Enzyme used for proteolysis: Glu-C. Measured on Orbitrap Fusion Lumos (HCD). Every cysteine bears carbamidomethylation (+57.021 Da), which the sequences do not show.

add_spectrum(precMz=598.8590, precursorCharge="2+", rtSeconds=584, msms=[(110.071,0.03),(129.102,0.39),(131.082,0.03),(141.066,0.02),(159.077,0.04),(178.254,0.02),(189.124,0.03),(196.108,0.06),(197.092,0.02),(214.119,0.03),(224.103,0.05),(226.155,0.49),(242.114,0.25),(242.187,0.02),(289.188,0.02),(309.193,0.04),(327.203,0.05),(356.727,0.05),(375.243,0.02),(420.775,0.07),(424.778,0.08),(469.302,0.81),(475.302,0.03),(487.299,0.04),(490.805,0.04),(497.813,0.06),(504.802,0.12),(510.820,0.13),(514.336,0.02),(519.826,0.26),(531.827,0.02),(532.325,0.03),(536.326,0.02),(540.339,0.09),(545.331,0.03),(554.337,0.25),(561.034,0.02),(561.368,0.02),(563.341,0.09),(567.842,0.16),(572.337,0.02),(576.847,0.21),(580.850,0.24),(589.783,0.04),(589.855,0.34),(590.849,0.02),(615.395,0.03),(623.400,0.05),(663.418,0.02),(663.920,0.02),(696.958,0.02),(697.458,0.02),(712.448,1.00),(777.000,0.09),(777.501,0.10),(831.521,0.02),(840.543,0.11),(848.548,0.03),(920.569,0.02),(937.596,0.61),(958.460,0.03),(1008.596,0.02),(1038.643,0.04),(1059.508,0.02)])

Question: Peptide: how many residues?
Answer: It has 12 residues.

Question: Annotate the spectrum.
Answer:
189.124  y2
487.299  y5
615.395  y6
712.448  y7
356.727  y7^2+
840.543  y8
420.775  y8^2+
937.596  y9
469.302  y9^2+
1038.643  y10
519.826  y10^2+
159.077  b2
1008.596  b10
504.802  b10^2+
554.337  b11^2+
920.569  y9-NH3
510.820  y10-H2O^2+
141.066  b2-H2O
242.114  b3-H2O
545.331  b11-H2O^2+
131.082  a2
589.855  precursor-H2O^2+
226.155  internal PK
309.193  internal TPK-H2O
327.203  internal TPK
623.400  internal PKRAAV

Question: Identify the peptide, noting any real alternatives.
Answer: GTTPKPKRAAVA, probability 99%

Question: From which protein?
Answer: Large ribosomal subunit protein eL37 (RPL37, P61927), residues 81 to 92.